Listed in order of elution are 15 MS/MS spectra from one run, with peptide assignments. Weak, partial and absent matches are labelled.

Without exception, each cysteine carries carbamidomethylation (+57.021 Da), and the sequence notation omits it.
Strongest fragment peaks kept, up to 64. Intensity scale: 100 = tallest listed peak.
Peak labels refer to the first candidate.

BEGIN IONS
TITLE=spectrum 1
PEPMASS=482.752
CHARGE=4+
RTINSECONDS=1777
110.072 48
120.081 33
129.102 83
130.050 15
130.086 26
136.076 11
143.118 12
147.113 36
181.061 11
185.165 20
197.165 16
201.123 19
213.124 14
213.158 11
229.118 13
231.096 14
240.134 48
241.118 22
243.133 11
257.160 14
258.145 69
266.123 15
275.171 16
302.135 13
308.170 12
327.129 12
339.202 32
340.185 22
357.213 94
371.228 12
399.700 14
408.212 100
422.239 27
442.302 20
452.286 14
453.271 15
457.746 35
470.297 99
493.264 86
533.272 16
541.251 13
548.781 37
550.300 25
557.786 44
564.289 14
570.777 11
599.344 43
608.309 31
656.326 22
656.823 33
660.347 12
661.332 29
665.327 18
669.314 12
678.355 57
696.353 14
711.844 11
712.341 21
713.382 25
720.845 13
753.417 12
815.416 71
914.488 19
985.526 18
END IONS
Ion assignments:
- y(1) +K, 147.113
- y(2) +Q, 275.171
- y(3) +F, 422.239
- y(4) +Q, 550.300
- y(5) +Q, 678.355
- y(6) +H, 815.416
- y(6)(2+), 408.212
- y(7) +V, 914.488
- y(7)(2+), 457.746
- y(8) +A, 985.526
- y(8)(2+), 493.264
- y(9)(2+) +E, 557.786
- y(10)(2+) +T, 608.309
- y(11)(2+) +N, 665.327
- b(2) +KE, 258.145
- b(3) +V, 357.213
- b(4) +I, 470.297
- b(5) +E, 599.344
- b(6) +N, 713.382
- y(1)-18, 129.102
- y(1)-17, 130.086
- y(2)-18, 257.160
- y(4)-17, 533.272
- y(5)-17, 661.332
- y(6)-17(2+), 399.700
- y(11)-18(2+), 656.326
- y(11)-17(2+), 656.823
- y(12)-18(2+), 720.845
- b(2)-18, 240.134
- b(2)-17, 241.118
- b(3)-18, 339.202
- b(3)-17, 340.185
- b(4)-18, 452.286
- b(4)-17, 453.271
- b(6)-17, 696.353
- b(10)-17(2+), 548.781
- a(4), 442.302
- internal VI-28, 185.165
- internal EV-28, 201.123
- internal VI, 213.158
- internal EV, 229.118
- internal TE, 231.096
- internal IE, 243.133
- internal HQ, 266.123
- internal TEA, 302.135
- internal AVH, 308.170
- internal HQQF, 541.251
- H immonium, 110.072
- F immonium, 120.081
Possible peptides:
1) KEVIENTEAVHQQFQK, probability 0.99

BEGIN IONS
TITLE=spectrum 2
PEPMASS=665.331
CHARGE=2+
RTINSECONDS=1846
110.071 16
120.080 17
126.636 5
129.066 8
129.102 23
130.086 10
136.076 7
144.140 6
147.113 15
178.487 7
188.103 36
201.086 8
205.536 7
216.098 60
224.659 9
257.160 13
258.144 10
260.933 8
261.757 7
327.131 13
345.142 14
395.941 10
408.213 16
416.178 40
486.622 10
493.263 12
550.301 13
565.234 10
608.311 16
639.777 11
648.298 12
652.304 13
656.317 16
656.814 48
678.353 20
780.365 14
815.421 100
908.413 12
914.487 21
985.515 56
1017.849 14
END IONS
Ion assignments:
- y(1) +K, 147.113
- y(4) +QFQ, 550.301
- y(5) +Q, 678.353
- y(6) +H, 815.421
- y(6)(2+), 408.213
- y(7) +V, 914.487
- y(8) +A, 985.515
- y(8)(2+), 493.263
- y(10)(2+) +TE, 608.311
- b(2) +NT, 216.098
- b(3) +E, 345.142
- b(4) +A, 416.178
- b(6) +VH, 652.304
- b(7) +Q, 780.365
- b(8) +Q, 908.413
- y(1)-18, 129.102
- y(1)-17, 130.086
- y(2)-18, 257.160
- y(2)-17, 258.144
- b(3)-18, 327.131
- a(2), 188.103
- precursor-18(2+), 656.317
- precursor-17(2+), 656.814
- internal EA, 201.086
- H immonium, 110.071
- F immonium, 120.080
Possible peptides:
1) NTEAVHQQFQK, probability 0.99

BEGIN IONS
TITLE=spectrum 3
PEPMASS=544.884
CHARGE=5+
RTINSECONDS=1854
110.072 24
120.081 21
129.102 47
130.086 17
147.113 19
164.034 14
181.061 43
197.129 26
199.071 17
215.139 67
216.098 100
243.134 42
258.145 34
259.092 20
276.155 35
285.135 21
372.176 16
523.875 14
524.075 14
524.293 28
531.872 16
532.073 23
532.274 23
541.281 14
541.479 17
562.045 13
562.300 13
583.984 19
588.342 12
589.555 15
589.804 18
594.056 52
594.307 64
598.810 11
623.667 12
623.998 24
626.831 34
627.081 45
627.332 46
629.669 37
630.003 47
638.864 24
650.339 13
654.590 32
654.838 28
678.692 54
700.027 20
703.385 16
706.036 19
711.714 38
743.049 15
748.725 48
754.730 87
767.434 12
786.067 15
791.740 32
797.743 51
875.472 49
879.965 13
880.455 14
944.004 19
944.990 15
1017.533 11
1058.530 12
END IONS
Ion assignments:
- y(1) +K, 147.113
- y(2) +E, 276.155
- y(9)(2+), 524.293
- y(10)(2+) +K, 588.342
- y(11)(2+) +T, 638.864
- y(12)(2+) +E, 703.385
- y(13)(2+) +K, 767.434
- y(15)(2+) +SE, 875.472
- y(15)(3+), 583.984
- y(16)(2+) +H, 944.004
- y(16)(3+), 629.669
- y(17)(2+) +F, 1017.533
- y(17)(3+), 678.692
- y(18)(3+) +V, 711.714
- y(19)(3+) +E, 754.730
- y(20)(3+) +E, 797.743
- b(2) +SQ, 216.098
- b(18)(2+), 1058.530
- b(19)(3+) +K, 748.725
- y(1)-18, 129.102
- y(1)-17, 130.086
- y(2)-18, 258.145
- b(2)-17, 199.071
- precursor-17(5+), 541.281
- internal LE-28, 215.139
- internal LE, 243.134
- internal EE, 259.092
- internal FH, 285.135
- internal LEE, 372.176
- H immonium, 110.072
- F immonium, 120.081
- precursor-17(5+) 13C, 541.479
- y(16)(3+) 13C, 630.003
Possible peptides:
1) SQLEEVFHSEKETKSSRIKAEEK picked at isotope +1, probability 0.90

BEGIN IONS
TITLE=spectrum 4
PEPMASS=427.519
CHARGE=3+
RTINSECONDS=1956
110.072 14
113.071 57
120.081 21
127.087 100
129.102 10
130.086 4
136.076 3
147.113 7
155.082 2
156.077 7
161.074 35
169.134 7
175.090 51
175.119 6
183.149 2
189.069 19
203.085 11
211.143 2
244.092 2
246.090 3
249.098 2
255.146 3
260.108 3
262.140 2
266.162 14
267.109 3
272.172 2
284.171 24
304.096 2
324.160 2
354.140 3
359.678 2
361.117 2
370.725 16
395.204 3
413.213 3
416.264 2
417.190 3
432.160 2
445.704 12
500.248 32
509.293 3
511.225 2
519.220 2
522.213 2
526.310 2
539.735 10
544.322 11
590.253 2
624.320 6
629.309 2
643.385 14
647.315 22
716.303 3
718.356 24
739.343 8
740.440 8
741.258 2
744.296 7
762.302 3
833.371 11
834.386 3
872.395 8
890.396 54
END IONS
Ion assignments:
- y(1) +K, 147.113
- y(2) +H, 284.171
- y(3) +E, 413.213
- y(4) +S, 500.248
- y(5) +F, 647.315
- y(5)(2+), 324.160
- y(6) +A, 718.356
- y(6)(2+), 359.678
- y(7) +D, 833.371
- y(7)(2+), 417.190
- y(8) +G, 890.396
- y(8)(2+), 445.704
- y(9)(2+) +M, 511.225
- y(10)(2+) +G, 539.735
- b(2) +AM, 203.085
- b(3) +G, 260.108
- y(1)-18, 129.102
- y(1)-17, 130.086
- y(2)-18, 266.162
- y(3)-18, 395.204
- y(5)-18, 629.309
- y(8)-18, 872.395
- a(2), 175.090
- internal MG-28, 161.074
- internal MG, 189.069
- internal GDA, 244.092
- internal GMG, 246.090
- internal EH-18, 249.098
- internal EH, 267.109
- internal MGD, 304.096
- internal SEH, 354.140
- internal GMGD, 361.117
- H immonium, 110.072
- F immonium, 120.081
Possible peptides:
1) AMGMGDAFSEHK, probability 0.99

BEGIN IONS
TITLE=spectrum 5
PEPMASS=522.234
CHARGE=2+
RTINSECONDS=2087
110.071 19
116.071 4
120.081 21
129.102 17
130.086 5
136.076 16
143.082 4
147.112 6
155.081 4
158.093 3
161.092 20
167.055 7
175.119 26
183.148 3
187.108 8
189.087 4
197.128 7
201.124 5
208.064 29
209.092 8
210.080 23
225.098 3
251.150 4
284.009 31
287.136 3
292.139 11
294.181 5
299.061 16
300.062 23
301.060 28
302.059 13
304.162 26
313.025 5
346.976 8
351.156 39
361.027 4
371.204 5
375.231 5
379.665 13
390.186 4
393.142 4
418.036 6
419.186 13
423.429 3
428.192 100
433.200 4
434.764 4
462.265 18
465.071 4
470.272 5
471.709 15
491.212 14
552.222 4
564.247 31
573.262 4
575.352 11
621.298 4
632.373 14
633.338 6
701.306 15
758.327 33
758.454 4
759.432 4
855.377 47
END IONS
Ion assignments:
- y(1) +R, 175.119
- y(2) +E, 304.162
- y(3) +E, 433.200
- y(4) +M, 564.247
- y(5) +H, 701.306
- y(5)(2+), 351.156
- y(6) +G, 758.327
- y(6)(2+), 379.665
- y(7) +P, 855.377
- y(7)(2+), 428.192
- y(8)(2+) +S, 471.709
- b(2) +TS, 189.087
- y(1)-17, 158.093
- y(2)-17, 287.136
- y(7)-18(2+), 419.186
- a(2), 161.092
- internal PG, 155.081
- internal PGH, 292.139
- internal PGHME, 552.222
- H immonium, 110.071
Possible peptides:
1) TSPGHMEER, probability 0.99

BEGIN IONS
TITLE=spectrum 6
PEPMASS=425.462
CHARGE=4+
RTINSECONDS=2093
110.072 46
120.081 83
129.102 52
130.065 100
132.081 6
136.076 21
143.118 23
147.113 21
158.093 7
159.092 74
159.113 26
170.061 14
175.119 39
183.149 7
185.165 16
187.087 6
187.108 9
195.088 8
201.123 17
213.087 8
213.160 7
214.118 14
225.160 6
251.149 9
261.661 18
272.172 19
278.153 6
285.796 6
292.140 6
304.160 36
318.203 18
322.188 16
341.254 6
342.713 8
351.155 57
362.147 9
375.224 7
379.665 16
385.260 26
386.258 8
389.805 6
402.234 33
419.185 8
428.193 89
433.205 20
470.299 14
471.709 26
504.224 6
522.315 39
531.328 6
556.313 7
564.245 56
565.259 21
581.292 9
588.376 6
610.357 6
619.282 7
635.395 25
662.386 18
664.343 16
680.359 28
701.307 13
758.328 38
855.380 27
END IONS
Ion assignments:
- y(1) +R, 175.119
- y(2) +E, 304.160
- y(3) +E, 433.205
- y(4) +M, 564.245
- y(5) +H, 701.307
- y(5)(2+), 351.155
- y(6) +G, 758.328
- y(6)(2+), 379.665
- y(7) +P, 855.380
- y(7)(2+), 428.193
- y(7)(3+), 285.796
- y(8)(2+) +S, 471.709
- b(3) +KLV, 341.254
- b(4) +E, 470.299
- y(1)-17, 158.093
- y(7)-18(2+), 419.185
- b(2)-17, 225.160
- internal LV-28, 185.165
- internal GH, 195.088
- internal LV, 213.160
- internal PGH, 292.140
- H immonium, 110.072
- W immonium, 159.092
Possible peptides:
1) KLVEWTSPGHMEER, probability 0.99

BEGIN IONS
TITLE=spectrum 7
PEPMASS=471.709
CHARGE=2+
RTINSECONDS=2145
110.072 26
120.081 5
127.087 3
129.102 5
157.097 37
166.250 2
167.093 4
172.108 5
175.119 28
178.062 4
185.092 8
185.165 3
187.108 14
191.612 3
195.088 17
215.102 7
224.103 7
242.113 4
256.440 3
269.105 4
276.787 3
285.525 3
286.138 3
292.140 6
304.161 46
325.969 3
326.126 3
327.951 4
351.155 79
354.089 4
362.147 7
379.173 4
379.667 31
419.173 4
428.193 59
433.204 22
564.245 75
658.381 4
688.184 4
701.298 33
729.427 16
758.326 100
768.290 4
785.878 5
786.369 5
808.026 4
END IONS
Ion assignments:
- y(1) +R, 175.119
- y(2) +E, 304.161
- y(3) +E, 433.204
- y(4) +M, 564.245
- y(5) +H, 701.298
- y(5)(2+), 351.155
- y(6) +G, 758.326
- y(6)(2+), 379.667
- y(7)(2+) +P, 428.193
- b(2) +SP, 185.092
- b(3) +G, 242.113
- b(4) +H, 379.173
- b(7) +MEE, 768.290
- b(3)-18, 224.103
- a(2), 157.097
- internal GH-28, 167.093
- internal GH, 195.088
- internal HM, 269.105
- internal PGH, 292.140
- internal GHM, 326.126
- H immonium, 110.072
Possible peptides:
1) SPGHMEER, probability 0.99

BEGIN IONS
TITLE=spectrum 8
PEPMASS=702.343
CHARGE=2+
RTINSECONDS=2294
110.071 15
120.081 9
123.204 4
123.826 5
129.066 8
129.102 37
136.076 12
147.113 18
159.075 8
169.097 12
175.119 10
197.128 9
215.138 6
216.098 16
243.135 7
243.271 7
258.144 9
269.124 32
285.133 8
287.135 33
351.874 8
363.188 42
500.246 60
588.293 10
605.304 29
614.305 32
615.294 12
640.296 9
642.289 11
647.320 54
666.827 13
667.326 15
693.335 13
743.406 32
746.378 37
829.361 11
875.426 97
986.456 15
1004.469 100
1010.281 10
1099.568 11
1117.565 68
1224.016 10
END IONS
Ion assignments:
- y(1) +K, 147.113
- y(3) +SE, 363.188
- y(4) +H, 500.246
- y(5) +F, 647.320
- y(6) +V, 746.378
- y(7) +E, 875.426
- y(8) +E, 1004.469
- y(11)(2+) +SQL, 666.827
- b(2) +AS, 159.075
- b(3) +Q, 287.135
- y(1)-18, 129.102
- y(2)-18, 258.144
- y(8)-18, 986.456
- y(10)-18(2+), 614.305
- b(3)-18, 269.124
- b(6)-18, 640.296
- precursor-18(2+), 693.335
- internal LE-28, 215.138
- internal SQ, 216.098
- internal LE, 243.135
- internal FH, 285.133
- H immonium, 110.071
- F immonium, 120.081
- y(11)(2+) 13C, 667.326
Possible peptides:
1) ASQLEEVFHSEK, probability 0.99

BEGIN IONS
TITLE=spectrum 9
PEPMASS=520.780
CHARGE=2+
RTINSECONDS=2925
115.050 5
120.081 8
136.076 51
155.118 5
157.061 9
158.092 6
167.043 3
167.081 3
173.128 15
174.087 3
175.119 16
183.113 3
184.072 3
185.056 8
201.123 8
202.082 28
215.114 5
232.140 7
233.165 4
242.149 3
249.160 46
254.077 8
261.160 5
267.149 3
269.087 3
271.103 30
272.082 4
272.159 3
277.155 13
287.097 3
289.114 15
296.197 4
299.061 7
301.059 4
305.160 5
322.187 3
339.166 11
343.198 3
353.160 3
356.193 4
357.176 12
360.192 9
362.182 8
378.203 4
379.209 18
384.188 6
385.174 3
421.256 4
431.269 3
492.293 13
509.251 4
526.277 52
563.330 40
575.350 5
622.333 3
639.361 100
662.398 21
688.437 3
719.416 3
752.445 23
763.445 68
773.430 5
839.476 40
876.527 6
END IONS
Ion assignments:
- y(1) +R, 175.119
- y(2) +G, 232.140
- y(3) +F, 379.209
- y(4) +F, 526.277
- y(5) +L, 639.361
- y(6) +I, 752.445
- y(7) +S, 839.476
- b(2) +SN, 202.082
- b(3) +S, 289.114
- y(1)-17, 158.092
- y(2)-17, 215.114
- y(3)-17, 362.182
- y(4)-17, 509.251
- y(5)-17, 622.333
- b(2)-18, 184.072
- b(2)-17, 185.056
- b(3)-18, 271.103
- b(4)-18, 384.188
- b(4)-17, 385.174
- a(2), 174.087
- internal SI-28, 173.128
- internal SI-18, 183.113
- internal SI, 201.123
- internal LF-28, 233.165
- internal LF, 261.160
- F immonium, 120.081
Possible peptides:
1) SNSILFFGR, probability 0.99

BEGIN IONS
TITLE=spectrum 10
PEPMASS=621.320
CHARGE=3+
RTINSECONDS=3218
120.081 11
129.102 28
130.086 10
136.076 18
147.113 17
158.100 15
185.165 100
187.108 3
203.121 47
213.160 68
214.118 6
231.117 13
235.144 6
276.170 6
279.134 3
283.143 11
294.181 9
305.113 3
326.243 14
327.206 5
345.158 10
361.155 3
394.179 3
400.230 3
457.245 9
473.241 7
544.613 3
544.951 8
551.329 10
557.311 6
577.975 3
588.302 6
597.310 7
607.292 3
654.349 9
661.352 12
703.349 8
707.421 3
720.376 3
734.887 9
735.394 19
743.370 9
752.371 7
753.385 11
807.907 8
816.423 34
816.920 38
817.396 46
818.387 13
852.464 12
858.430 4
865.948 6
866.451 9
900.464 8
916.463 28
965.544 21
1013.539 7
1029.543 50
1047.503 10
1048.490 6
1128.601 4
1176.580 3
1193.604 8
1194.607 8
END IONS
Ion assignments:
- y(1) +K, 147.113
- y(4) +EFK, 551.329
- y(5) +R, 707.421
- y(9), 1193.604
- y(9)(2+), 597.310
- y(10)(2+) +K, 661.352
- y(11)(2+) +F, 734.887
- y(12)(2+) +Y, 816.423
- y(12)(3+), 544.613
- y(13)(2+) +V, 865.948
- b(2) +MV, 231.117
- b(3) +Y, 394.179
- b(13)(2+), 858.430
- y(1)-18, 129.102
- y(1)-17, 130.086
- y(9)-17, 1176.580
- y(9)-18(2+), 588.302
- y(12)-17(2+), 807.907
- a(2), 203.121
- F immonium, 120.081
- Y immonium, 136.076
- y(12)(2+) 13C, 816.920
- y(13)(2+) 13C, 866.451
- y(9) 13C, 1194.607
Possible peptides:
1) MVYFKGQWDREFKK, probability 0.95

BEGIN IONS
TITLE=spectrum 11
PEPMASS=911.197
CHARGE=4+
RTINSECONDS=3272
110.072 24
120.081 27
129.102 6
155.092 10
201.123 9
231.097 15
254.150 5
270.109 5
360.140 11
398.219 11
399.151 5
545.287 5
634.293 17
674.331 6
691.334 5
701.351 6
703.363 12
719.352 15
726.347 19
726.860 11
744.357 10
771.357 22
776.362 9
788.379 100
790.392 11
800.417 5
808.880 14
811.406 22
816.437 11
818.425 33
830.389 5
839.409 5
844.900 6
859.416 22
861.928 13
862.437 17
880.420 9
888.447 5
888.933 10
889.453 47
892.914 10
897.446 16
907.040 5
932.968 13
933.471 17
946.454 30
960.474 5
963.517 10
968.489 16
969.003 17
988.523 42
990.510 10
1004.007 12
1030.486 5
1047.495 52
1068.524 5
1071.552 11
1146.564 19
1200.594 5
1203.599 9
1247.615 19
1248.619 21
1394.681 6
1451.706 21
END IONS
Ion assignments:
- y(12), 1248.619
- y(14)(2+) +GF, 726.860
- y(17)(2+) +TGI, 862.437
- y(19)(2+) +AA, 933.471
- b(3) +FLH, 398.219
- b(6) +SSF, 719.352
- b(7) +V, 818.425
- b(8) +A, 889.453
- b(9) +V, 988.523
- b(10)(2+) +T, 545.287
- b(12)(2+) +EE, 674.331
- b(17)(2+), 888.933
- y(7)-18, 771.357
- y(10)-18, 1030.486
- y(20)-17(2+), 960.474
- b(6)-18, 701.351
- b(7)-18, 800.417
- b(10)-18, 1071.552
- b(11)-18, 1200.594
- b(14)-18(2+), 744.357
- b(15)-18(2+), 808.880
- internal TEE, 360.140
- internal PGHENV, 634.293
- H immonium, 110.072
- F immonium, 120.081
Possible peptides:
1) FLHSSFVAVTEEGTEAAAATGIGFTVTSAPGHENVH, probability 0.90

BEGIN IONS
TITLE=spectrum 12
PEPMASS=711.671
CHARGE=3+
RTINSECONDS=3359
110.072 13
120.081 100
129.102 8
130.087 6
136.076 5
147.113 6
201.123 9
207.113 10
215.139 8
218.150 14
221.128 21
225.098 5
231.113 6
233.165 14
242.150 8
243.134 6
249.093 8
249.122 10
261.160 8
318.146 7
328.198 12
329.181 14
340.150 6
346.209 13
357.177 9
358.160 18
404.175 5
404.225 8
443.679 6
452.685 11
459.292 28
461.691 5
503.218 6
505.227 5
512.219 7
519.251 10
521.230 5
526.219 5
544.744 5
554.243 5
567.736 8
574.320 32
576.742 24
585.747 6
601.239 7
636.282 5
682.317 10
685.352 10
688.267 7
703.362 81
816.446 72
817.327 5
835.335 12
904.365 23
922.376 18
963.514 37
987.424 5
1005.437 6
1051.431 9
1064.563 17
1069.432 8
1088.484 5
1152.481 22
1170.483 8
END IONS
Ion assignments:
- y(1) +K, 147.113
- y(2) +A, 218.150
- y(3) +Q, 346.209
- y(4) +L, 459.292
- y(5) +D, 574.320
- y(6) +E, 703.362
- y(7) +L, 816.446
- y(8) +F, 963.514
- y(9) +T, 1064.563
- b(2) +M[Oxidation]T, 249.093
- b(5) +QSH, 601.239
- b(6) +S, 688.267
- b(7) +F, 835.335
- b(8) +S, 922.376
- b(8)(2+), 461.691
- b(9) +F, 1069.432
- b(10) +T, 1170.483
- b(10)(2+), 585.747
- y(1)-18, 129.102
- y(1)-17, 130.087
- y(2)-17, 201.123
- y(3)-18, 328.198
- y(3)-17, 329.181
- y(6)-18, 685.352
- b(7)-18, 817.327
- b(8)-18, 904.365
- b(8)-18(2+), 452.685
- b(9)-64, 1005.437
- b(9)-18, 1051.431
- b(9)-18(2+), 526.219
- b(10)-18, 1152.481
- b(10)-18(2+), 576.742
- internal LE-28, 215.139
- internal FT-28, 221.128
- internal SH, 225.098
- internal FT-18, 231.113
- internal FL-28, 233.165
- internal LQ, 242.150
- internal LE, 243.134
- internal FT, 249.122
- internal FL, 261.160
- internal LED-18, 340.150
- internal DLQ, 357.177
- internal LED, 358.160
- internal FLED, 505.227
- H immonium, 110.072
- F immonium, 120.081
Possible peptides:
1) M[Oxidation]TQSHSFSFTFLEDLQAK, probability 0.99

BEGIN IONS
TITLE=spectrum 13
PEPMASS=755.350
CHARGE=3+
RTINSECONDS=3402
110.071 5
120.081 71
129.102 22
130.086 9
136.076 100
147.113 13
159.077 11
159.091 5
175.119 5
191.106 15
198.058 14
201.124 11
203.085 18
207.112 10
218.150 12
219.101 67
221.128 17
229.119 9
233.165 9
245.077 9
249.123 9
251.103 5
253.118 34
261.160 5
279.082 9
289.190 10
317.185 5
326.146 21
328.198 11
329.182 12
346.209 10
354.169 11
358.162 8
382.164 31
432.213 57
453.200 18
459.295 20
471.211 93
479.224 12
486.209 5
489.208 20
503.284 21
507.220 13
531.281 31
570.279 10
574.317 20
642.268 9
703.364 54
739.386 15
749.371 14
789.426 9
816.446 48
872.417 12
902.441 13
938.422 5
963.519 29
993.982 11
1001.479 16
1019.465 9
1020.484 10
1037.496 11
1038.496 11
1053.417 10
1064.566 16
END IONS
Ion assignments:
- y(1) +K, 147.113
- y(2) +A, 218.150
- y(3) +Q, 346.209
- y(4) +L, 459.295
- y(5) +D, 574.317
- y(6) +E, 703.364
- y(7) +L, 816.446
- y(8) +F, 963.519
- y(9) +T, 1064.566
- b(2) +MM[Oxidation], 279.082
- b(9), 1053.417
- y(1)-18, 129.102
- y(1)-17, 130.086
- y(2)-17, 201.124
- y(3)-18, 328.198
- y(3)-17, 329.182
- b(11)-18(2+), 642.268
- internal LED, 358.162
- H immonium, 110.071
- F immonium, 120.081
Possible peptides:
1) MM[Oxidation]TQSHSFSFTFLEDLQAK, probability 0.65
2) M[Oxidation]MTQSHSFSFTFLEDLQAK, probability 0.35
Positional isomers that this scan does not fully resolve.

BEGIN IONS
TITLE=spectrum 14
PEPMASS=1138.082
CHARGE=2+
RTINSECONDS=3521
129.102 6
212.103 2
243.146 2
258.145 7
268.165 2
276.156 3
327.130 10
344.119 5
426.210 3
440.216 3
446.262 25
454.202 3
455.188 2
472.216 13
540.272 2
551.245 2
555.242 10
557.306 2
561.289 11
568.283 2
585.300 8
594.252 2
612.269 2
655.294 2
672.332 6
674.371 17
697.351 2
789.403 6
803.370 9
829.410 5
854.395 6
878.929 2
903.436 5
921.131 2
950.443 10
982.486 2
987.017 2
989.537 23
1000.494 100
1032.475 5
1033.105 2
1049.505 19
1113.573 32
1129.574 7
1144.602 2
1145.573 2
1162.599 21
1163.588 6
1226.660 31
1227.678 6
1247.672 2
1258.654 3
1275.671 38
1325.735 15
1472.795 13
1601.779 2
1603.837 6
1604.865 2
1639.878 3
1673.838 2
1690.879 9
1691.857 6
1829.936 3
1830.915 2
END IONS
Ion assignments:
- y(2) +EK, 276.156
- y(4) +GL, 446.262
- y(5) +D, 561.289
- y(6) +I, 674.371
- y(7) +D, 789.403
- y(8) +N, 903.436
- y(9) +P, 1000.494
- y(10) +L, 1113.573
- y(11) +L, 1226.660
- y(12) +V, 1325.735
- y(13) +F, 1472.795
- y(14) +M, 1603.837
- y(15) +S, 1690.879
- b(2) +KN, 243.146
- b(4) +ND, 472.216
- b(5) +L, 585.300
- b(6) +S, 672.332
- b(7) +M, 803.370
- b(8) +F, 950.443
- b(9) +V, 1049.505
- b(10) +L, 1162.599
- b(11) +L, 1275.671
- b(14) +PND, 1601.779
- b(16) +ID, 1829.936
- y(1)-18, 129.102
- y(2)-18, 258.145
- y(9)-18, 982.486
- y(15)-17, 1673.838
- b(4)-18, 454.202
- b(4)-17, 455.188
- b(5)-17, 568.283
- b(6)-17, 655.294
- b(9)-17, 1032.475
- b(10)-18, 1144.602
- b(10)-17, 1145.573
- b(11)-17, 1258.654
- a(5), 557.306
- precursor-17(2+), 1129.574
- internal PN, 212.103
- internal PND, 327.130
- internal NND, 344.119
- internal LPND, 440.216
- internal PNDID, 555.242
Possible peptides:
1) KNNDLSMFVLLPNDIDGLEK, probability 0.99

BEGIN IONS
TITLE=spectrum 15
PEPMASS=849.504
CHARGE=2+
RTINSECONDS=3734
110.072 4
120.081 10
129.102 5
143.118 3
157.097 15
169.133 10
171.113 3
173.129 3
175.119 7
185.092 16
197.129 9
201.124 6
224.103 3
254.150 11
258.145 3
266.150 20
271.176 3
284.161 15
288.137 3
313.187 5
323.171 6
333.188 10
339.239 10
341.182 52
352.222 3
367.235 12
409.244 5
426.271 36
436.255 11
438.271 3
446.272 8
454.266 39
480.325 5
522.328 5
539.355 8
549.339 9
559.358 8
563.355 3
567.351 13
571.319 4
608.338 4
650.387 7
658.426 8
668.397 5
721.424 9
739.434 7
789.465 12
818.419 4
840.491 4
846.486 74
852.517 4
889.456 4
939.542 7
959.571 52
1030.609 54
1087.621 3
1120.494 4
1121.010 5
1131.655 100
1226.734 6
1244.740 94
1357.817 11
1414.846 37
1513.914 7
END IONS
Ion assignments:
- y(1) +R, 175.119
- y(3) +GT, 333.188
- y(4) +L, 446.272
- y(5) +L, 559.358
- y(6) +V, 658.426
- y(7) +M, 789.465
- y(8) +G, 846.486
- y(9) +I, 959.571
- y(10) +A, 1030.609
- y(11) +T, 1131.655
- y(12) +L, 1244.740
- y(13) +I, 1357.817
- y(14) +G, 1414.846
- y(15) +V, 1513.914
- b(2) +SP, 185.092
- b(3) +V, 284.161
- b(4) +G, 341.182
- b(5) +I, 454.266
- b(6) +L, 567.351
- b(7) +T, 668.397
- b(8) +A, 739.434
- b(9) +I, 852.517
- y(12)-18, 1226.734
- b(3)-18, 266.150
- b(4)-18, 323.171
- b(5)-18, 436.255
- b(6)-18, 549.339
- b(7)-18, 650.387
- b(8)-18, 721.424
- a(2), 157.097
- a(4), 313.187
- a(5), 426.271
- a(6), 539.355
- precursor-18(2+), 840.491
- internal GI-28, 143.118
- internal PV-28, 169.133
- internal GI, 171.113
- internal PV, 197.129
- internal PVG, 254.150
- internal GMV, 288.137
- internal PVGI, 367.235
Possible peptides:
1) SPVGILTAIGMVLLGTR, probability 0.99

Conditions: Material from Homo sapiens was analysed. The spectra were recorded with HCD fragmentation.